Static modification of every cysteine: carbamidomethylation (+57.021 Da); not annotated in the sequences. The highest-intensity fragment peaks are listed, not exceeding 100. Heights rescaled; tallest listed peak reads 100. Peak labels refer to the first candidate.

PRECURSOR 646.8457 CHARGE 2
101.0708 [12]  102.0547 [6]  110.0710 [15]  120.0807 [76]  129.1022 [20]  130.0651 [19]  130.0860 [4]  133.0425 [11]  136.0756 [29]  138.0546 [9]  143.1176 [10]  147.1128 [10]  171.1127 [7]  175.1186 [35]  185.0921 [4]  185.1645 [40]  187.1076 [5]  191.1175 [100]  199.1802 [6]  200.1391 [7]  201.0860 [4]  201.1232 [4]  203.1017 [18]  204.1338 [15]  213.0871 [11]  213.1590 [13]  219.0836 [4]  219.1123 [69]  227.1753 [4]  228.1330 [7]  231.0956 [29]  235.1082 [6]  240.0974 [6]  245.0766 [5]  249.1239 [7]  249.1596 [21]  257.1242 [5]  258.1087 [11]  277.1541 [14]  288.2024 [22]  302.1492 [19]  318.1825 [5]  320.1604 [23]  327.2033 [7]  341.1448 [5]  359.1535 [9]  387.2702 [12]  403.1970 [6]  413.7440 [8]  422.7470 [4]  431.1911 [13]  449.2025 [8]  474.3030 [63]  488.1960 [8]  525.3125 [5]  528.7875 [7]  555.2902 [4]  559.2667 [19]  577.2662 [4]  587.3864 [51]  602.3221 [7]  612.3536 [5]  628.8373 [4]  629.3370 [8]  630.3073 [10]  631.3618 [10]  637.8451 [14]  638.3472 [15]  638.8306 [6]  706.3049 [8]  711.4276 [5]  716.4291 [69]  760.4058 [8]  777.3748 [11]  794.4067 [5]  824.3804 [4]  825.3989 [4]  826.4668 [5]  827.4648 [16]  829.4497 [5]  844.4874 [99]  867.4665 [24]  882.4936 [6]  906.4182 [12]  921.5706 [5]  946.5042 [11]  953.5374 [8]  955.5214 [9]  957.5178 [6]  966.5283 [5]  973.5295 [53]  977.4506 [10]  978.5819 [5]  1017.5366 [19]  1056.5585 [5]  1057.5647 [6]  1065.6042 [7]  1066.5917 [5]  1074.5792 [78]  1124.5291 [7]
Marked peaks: {"y1": 175.1186, "y2": 288.2024, "y3": 387.2702, "y4": 474.3030, "y5": 587.3864, "y6": 716.4291, "y7": 844.4874, "y7²⁺": 422.7470, "y8": 973.5295, "y9": 1074.5792, "b2": 219.1123, "b3": 320.1604, "b4": 449.2025, "b5": 577.2662, "b6": 706.3049, "b8": 906.4182, "y7-NH3": 827.4648, "y7-H2O²⁺": 413.7440, "y8-H2O": 955.5214, "y9-H2O": 1056.5585, "y9-H2O²⁺": 528.7875, "y10-H2O²⁺": 602.3221, "b3-H2O": 302.1492, "b4-H2O": 431.1911, "a2": 191.1175, "precursor-H2O²⁺": 637.8451, "VL-CO internal": 185.1645, "SV internal": 187.1076, "IS internal": 201.1232, "TE-CO internal": 203.1017, "TE-H2O internal": 213.0871, "VL internal": 213.1590, "TE internal": 231.0956, "EQ-H2O internal": 240.0974, "FT internal": 249.1239, "EQ internal": 258.1087, "TEQ-H2O internal": 341.1448, "TEQ internal": 359.1535, "TEQE internal": 488.1960, "Imm-Q": 101.0708, "Imm-E": 102.0547, "Imm-F": 120.0807, "precursor-H2O²⁺ isotope": 638.3472, "y9-H2O isotope": 1057.5647}
Proposed sequence: AFTEQEISVLR, high
Molecular formula: C57H93N15O19 | Error: -0.3 ppm | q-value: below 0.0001 | Neutral mass: 1291.677 Da | Stretches of unproven order: A1-F2
Likely co-fragmented peptide: AVFAEFAPEDAK, charge 2, m/z 647.82; its peaks: y1 147.1128, b2 171.1127, b3 318.1825, y6 630.3073, y7 777.3748, y9 977.4506, y10 1124.5291

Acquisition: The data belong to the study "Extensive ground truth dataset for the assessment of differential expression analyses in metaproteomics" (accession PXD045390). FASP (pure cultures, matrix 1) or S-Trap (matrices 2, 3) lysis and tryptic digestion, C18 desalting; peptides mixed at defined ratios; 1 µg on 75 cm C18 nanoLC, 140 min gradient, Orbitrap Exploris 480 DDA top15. The enzyme used for digestion was trypsin. Acquisition: HCD on Orbitrap Exploris 480.